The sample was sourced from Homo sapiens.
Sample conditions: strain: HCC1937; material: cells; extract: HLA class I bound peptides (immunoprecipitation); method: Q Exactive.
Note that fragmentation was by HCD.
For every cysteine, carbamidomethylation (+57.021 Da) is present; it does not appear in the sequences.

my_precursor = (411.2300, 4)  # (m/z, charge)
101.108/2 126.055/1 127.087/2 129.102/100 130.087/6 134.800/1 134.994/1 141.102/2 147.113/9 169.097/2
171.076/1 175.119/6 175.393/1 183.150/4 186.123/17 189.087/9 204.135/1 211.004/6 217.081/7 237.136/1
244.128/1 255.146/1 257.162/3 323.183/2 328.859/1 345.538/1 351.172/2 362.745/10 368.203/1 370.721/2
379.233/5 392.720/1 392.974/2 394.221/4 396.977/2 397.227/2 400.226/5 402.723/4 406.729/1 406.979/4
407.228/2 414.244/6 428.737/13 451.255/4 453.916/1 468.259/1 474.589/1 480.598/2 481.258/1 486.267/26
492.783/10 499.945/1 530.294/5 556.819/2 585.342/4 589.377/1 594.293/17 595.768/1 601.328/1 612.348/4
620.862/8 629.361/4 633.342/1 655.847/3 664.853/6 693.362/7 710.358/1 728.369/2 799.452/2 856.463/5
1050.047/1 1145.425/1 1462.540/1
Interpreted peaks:
147.11: y1 +K
799.45: y8
400.23: y8^2+
856.46: y9 +G
428.74: y9^2+
492.78: y10^2+ +K
328.86: y10^3+
585.34: y12^2+ +GK
620.86: y13^2+ +A
414.24: y13^3+
486.27: y15^3+ +SE
396.98: y16^4+ +K
186.12: b2 +GK
451.26: b14^3+
129.10: y1-H2O
130.09: y1-NH3
612.35: y13-NH3^2+
169.10: b2-NH3
255.15: b3-H2O
406.73: p-H2O^4+
406.98: p-NH3^4+
257.16: internal AGK
368.20: internal GPGR
101.11: Imm-K
397.23: y16^4+ 13C
407.23: p-NH3^4+ 13C
Proposed peptides:
  GKSEAGKKGPGRPTGSK - 0.90
Molecular formula: C68H120N24O23
Share of listed intensity explained: 63%
Backbone bonds with an ion: 9 of 16
Protein match: High mobility group protein B2 (HMGB2, P26583)
Location: 166-182
Stretches of unproven order: S3-E4, G6-K7, P10-T14, G15-S16